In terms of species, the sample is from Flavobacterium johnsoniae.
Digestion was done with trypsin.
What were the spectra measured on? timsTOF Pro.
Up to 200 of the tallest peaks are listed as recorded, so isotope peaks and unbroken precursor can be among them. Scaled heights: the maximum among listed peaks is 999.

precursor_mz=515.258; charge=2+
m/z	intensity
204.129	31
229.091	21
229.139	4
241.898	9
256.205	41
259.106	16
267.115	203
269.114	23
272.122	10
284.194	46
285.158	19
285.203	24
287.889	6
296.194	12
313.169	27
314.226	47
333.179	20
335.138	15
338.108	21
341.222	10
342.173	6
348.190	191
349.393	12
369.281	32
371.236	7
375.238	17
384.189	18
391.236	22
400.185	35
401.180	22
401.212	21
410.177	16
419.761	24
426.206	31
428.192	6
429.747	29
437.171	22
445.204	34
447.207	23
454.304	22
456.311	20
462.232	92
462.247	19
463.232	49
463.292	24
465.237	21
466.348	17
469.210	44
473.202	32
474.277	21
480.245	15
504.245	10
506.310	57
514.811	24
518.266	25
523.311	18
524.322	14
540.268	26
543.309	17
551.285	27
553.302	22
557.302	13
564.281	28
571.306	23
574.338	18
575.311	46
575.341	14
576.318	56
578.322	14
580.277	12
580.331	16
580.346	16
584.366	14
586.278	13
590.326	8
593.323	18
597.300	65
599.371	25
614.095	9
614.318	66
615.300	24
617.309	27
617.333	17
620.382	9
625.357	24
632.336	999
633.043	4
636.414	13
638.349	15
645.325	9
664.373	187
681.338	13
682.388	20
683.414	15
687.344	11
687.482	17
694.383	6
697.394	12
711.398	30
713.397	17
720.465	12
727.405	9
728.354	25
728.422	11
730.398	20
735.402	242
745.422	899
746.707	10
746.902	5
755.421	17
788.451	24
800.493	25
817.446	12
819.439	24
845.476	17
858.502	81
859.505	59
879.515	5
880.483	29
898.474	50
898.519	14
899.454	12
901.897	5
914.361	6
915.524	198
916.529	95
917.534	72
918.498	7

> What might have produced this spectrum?
MYALAFDAK 99%

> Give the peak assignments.
333.179 y3, 480.245 y4, 551.285 y5, 664.373 y6, 735.402 y7, 898.474 y8, 462.232 y4-H2O, 267.115 a2, 463.232 y4-H2O iso1
Further peaks fit a co-eluting peptide: IGILGLNGSGK (2+, m/z 514.81): 348.190 y4, 454.304 b5, 632.336 y7, 745.422 y8, 915.524 y10